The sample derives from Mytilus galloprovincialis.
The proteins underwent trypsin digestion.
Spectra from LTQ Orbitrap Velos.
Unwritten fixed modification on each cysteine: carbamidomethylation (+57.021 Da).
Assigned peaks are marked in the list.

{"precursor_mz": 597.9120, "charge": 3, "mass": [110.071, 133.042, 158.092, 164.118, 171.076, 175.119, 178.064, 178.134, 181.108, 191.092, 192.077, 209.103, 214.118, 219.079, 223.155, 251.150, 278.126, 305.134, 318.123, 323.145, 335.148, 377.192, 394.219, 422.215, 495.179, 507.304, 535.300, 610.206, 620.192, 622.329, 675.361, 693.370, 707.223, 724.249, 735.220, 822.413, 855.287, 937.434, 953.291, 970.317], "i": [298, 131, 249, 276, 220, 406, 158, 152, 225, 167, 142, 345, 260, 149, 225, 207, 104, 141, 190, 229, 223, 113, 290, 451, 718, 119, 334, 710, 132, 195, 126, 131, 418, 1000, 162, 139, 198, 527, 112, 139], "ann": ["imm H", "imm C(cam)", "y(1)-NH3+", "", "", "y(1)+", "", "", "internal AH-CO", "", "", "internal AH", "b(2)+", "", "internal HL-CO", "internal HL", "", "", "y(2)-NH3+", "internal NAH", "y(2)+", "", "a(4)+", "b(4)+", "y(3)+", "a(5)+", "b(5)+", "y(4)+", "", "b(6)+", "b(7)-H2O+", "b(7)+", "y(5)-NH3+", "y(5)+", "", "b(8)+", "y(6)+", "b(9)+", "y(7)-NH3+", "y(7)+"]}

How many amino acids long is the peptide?
Residue count: 15.

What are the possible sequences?
- VNAHLSAEDMNDCCR	near certain, 99%